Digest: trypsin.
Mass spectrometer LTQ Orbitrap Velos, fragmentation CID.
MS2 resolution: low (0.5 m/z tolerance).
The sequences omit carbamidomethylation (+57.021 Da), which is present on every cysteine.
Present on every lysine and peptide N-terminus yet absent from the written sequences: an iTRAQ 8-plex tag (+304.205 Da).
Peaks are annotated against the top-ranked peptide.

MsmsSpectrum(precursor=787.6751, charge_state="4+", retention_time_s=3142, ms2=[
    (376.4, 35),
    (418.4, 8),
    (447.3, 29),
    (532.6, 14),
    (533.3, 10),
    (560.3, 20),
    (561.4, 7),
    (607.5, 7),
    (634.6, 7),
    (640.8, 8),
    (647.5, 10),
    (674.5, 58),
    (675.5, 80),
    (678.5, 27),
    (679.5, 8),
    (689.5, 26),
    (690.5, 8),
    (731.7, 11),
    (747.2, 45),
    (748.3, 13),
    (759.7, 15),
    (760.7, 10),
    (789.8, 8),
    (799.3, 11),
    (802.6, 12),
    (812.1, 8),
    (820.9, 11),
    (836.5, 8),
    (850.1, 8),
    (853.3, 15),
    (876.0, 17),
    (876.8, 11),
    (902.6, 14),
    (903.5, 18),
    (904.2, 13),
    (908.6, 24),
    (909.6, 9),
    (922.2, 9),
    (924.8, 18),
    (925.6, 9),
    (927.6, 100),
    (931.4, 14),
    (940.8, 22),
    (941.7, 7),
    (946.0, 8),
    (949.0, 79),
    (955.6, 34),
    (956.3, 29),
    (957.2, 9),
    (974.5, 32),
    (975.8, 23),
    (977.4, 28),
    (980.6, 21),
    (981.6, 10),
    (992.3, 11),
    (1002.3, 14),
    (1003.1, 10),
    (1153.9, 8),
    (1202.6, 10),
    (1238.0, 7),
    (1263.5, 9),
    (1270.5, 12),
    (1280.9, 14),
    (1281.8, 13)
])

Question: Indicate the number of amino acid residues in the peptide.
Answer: 22 residues long.

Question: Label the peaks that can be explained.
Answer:
607.5: y5
678.5: y6 +A
908.6: y8 +TE
1280.9: y11 +SER
640.8: y11²⁺
747.2: y13²⁺ +LV
876.0: y15²⁺ +EE
940.8: y16²⁺ +E
376.4: b1 +A
447.3: b2 +A
560.3: b3 +L
689.5: b4 +E
836.5: b5 +M(ox)
802.6: y14-H2O²⁺
561.4: b3 13C
679.5: y6 13C
909.6: y8 13C
1281.8: y11 13C

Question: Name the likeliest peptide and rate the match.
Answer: AALEM(ox)KEEELVSERTEAFTIAR
ID confidence: 99%
Competing matches: none

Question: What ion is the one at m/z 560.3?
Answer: Ion: b3. m/z: 560.3. Corresponds to the first 3 residues (AAL), charge 1+.

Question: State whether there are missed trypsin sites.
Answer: Missed cleavages: 2; C-terminal to K6 and R14.